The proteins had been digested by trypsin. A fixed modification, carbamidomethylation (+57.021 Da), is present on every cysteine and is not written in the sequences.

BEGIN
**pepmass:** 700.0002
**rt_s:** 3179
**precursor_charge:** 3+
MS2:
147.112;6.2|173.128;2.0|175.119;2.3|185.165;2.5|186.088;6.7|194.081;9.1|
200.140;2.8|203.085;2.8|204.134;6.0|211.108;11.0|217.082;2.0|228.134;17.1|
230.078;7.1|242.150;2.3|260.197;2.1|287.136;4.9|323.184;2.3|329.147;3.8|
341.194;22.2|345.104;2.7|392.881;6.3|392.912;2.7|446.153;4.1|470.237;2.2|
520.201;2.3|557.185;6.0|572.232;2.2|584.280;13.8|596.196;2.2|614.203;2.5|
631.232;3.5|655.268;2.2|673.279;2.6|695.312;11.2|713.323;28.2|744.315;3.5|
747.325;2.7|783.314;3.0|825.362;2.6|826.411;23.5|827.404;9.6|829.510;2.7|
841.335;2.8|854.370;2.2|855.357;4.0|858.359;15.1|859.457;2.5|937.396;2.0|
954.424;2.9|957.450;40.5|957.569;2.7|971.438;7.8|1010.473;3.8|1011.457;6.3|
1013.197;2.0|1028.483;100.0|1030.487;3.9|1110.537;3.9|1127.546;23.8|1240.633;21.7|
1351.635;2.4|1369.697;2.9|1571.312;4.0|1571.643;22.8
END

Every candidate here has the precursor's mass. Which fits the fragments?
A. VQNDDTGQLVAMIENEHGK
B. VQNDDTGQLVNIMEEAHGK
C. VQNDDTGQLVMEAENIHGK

Option: A; peptide: VQNDDTGQLVAMIENEHGK. The matched b and y ions number 16 for A, 11 for B and 11 for C.

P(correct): 99%
Fragment annotation: 147.112 y1, 186.088 internal-GQ, 200.140 a2, 203.085 internal-AM, 204.134 y2, 211.108 b2-NH3, 217.082 internal-DT, 228.134 b2, 230.078 internal-ND, 242.150 internal-QL, 287.136 internal-TGQ, 323.184 y3-H2O, 341.194 y3, 345.104 internal-NDD, 446.153 internal-NDDT, 470.237 y4, 572.232 b5, 584.280 y5, 655.268 b6-H2O, 673.279 b6, 695.312 y6-H2O, 713.323 y6, 826.411 y7, 841.335 b8-NH3, 858.359 b8, 954.424 b9-NH3, 957.450 y8, 971.438 b9, 1010.473 y9-H2O, 1011.457 y9-NH3, 1028.483 y9, 1127.546 y10, 1240.633 y11